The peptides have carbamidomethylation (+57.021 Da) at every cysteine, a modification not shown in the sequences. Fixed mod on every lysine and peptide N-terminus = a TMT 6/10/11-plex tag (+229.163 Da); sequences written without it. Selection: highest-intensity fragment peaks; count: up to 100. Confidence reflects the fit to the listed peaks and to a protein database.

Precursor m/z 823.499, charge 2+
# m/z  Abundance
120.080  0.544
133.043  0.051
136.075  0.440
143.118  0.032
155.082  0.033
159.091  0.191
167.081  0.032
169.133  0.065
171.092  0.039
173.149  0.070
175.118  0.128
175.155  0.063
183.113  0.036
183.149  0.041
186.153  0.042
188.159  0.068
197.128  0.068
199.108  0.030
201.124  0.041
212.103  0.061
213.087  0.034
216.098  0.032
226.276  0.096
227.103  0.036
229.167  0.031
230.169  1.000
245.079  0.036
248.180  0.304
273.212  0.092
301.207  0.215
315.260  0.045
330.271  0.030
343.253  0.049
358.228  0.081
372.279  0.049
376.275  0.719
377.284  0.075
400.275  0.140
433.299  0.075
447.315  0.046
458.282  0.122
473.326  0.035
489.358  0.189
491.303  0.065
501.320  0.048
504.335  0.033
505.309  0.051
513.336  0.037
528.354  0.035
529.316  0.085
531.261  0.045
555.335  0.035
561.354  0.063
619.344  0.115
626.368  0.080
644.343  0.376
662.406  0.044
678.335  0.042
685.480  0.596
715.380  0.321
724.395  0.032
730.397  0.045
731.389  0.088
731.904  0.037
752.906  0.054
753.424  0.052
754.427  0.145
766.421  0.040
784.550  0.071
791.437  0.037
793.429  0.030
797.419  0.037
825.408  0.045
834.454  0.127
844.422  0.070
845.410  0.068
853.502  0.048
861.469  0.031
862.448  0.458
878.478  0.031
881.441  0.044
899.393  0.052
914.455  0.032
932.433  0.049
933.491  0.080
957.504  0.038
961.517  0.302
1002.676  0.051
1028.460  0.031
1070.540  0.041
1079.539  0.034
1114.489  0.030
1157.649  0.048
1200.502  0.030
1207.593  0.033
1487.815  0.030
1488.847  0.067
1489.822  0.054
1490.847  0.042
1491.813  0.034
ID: AVEDAFVPVIK
Probability: 99%
Modifications: only the fixed ones; Molecular formula: C72[13C]8H130N14[15N]2O20; Theoretical neutral mass: 1644.9856 Da; Bond coverage: 9 of 10; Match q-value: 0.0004; Source protein: Poly(A) polymerase gamma (PAPOLG, Q9BWT3); Position in protein: 147-157; Taxon: Homo sapiens; Neutral mass: 1644.983 Da
What each peak is: whole tag = 230.169, y1 = 376.275, y4 = 685.480, immonium F = 120.080, b6 = 862.448, b4 = 644.343, b5 = 715.380, b7 = 961.517, b1 = 301.207, y2 = 489.358, b2 = 400.275, a6 = 834.454, a1 = 273.212, b3 = 529.316, y5 = 784.550, int. VP = 197.128, int. VP-CO = 169.133, a2 = 372.279, a3 = 501.320

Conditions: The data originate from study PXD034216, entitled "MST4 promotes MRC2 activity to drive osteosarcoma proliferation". Organism(s): Homo sapiens. Sample conditions: strain: SaOS-2; material: osteosarcoma cells; tmt mix: MST4 overexpression and empty vector control, three replicates each. Enzyme: trypsin. Setup: Orbitrap Fusion, HCD.